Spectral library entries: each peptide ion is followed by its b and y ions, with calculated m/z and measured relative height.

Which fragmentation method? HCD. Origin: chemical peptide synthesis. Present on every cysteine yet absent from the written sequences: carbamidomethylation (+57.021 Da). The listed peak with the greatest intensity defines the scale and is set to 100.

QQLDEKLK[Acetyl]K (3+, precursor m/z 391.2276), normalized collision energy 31
	147.113:32 [y1]
	215.655:3 [y3++]
	257.124:4 [b2]
	279.702:18 [y4++]
	317.218:80 [y2]
	344.224:37 [y5++]
	401.737:54 [y6++]
	430.302:100 [y3]
	458.279:29 [y7++]
	558.397:36 [y4]
	687.440:20 [y5]
	802.467:25 [y6]
	915.551:1 [y7]

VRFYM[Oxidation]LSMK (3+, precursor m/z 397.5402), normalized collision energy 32
	147.113:68 [y1]
	202.126:3 [b3++]
	256.177:32 [b2]
	278.153:27 [y2]
	313.156:2 [y5++]
	357.176:7 [b5++]
	365.185:38 [y3]
	403.245:37 [b3]
	478.269:26 [y4]
	546.272:3 [y8++]
	566.309:100 [b4]
	625.305:6 [y5]
	713.344:12 [b5]

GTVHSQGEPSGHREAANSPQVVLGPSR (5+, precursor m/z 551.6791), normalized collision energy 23
	175.119:1 [y1]
	180.106:2 [y3++]
	208.616:2 [y4++]
	265.158:6 [y5++]
	314.692:4 [y6++]
	359.204:14 [y3]
	398.683:3 [b8++]
	416.225:52 [y4]
	519.236:1 [b11++]
	529.309:60 [y5]
	572.600:1 [b17+++]
	601.610:15 [b18+++]
	610.294:1 [b6]
	628.378:15 [y6]
	633.961:5 [b19+++]
	653.677:4 [y19+++]
	667.316:17 [b7]
	676.647:100 [b20+++]
	709.670:51 [b21+++]
	727.446:5 [y7]
	742.693:10 [b22+++]
	796.358:4 [b8]
	858.396:4 [b17++]
	893.411:3 [b9]
	901.912:8 [b18++]
	1014.468:10 [b20++]
	1064.002:2 [b21++]

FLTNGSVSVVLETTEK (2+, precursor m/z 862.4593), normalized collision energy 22
	261.160:44 [b2]
	362.207:25 [b3]
	377.203:12 [y3]
	476.250:12 [b4]
	478.251:25 [y4]
	533.272:6 [b5]
	607.293:25 [y5]
	620.304:12 [b6]
	719.372:19 [b7]
	720.377:38 [y6]
	732.383:81 [y14++]
	788.925:12 [y15++]
	819.446:50 [y7]
	918.514:19 [y8]
	1004.541:6 [b10]
	1005.546:100 [y9]
	1104.615:44 [y10]
	1191.647:25 [y11]
	1248.668:38 [y12]
	1362.711:31 [y13]
	1463.759:38 [y14]

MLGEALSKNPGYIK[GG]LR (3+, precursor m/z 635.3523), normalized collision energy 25
	175.119:3 [y1]
	245.132:18 [b2]
	288.203:2 [y2]
	302.153:4 [b3]
	322.216:4 [y4++]
	431.196:4 [b4]
	480.785:13 [y7++]
	530.341:8 [y3]
	537.806:2 [y8++]
	549.784:4 [b11++]
	601.854:5 [y9++]
	615.317:4 [b6]
	631.316:5 [b12++]
	643.425:11 [y4]
	645.370:17 [y10++]
	701.912:16 [y11++]
	737.430:25 [y12++]
	801.952:6 [y13++]
	806.488:5 [y5]
	830.444:100 [b8]
	887.005:12 [y15++]
	944.487:7 [b9]
	960.562:11 [y7]
	1074.605:5 [y8]
	1098.561:4 [b11]

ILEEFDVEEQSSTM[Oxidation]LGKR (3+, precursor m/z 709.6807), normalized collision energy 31
	175.119:30 [y1]
	227.175:99 [b2]
	303.214:3 [y2]
	356.218:16 [b3]
	360.235:27 [y3]
	473.319:13 [y4]
	485.261:5 [b4]
	512.266:4 [y9++]
	576.788:11 [y10++]
	620.355:9 [y5]
	641.309:22 [y11++]
	690.843:33 [y12++]
	721.403:12 [y6]
	748.357:41 [y13++]
	808.435:25 [y7]
	821.891:56 [y14++]
	846.424:3 [b7]
	886.412:45 [y15++]
	895.467:57 [y8]
	950.933:100 [y16++]
	975.467:15 [b8]
	1007.475:41 [y17++]
	1023.525:36 [y9]
	1152.568:34 [y10]
	1281.610:37 [y11]
	1380.679:10 [y12]
	1495.706:4 [y13]

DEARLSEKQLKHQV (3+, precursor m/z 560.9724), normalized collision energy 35
	118.086:17 [y1]
	245.077:36 [b2]
	246.145:25 [y2]
	316.114:3 [b3]
	336.669:3 [b6++]
	376.724:6 [y6++]
	383.204:60 [y3]
	440.772:19 [y7++]
	465.238:5 [b8++]
	472.215:13 [b4]
	511.299:35 [y4]
	529.267:48 [b9++]
	585.299:14 [b5]
	585.809:24 [b10++]
	624.383:36 [y5]
	649.857:24 [b11++]
	672.331:24 [b6]
	718.386:48 [b12++]
	752.441:17 [y6]
	782.416:16 [b13++]
	801.374:100 [b7]
	929.469:57 [b8]
	1057.527:5 [b9]
	1170.611:3 [b10]
	1298.706:6 [b11]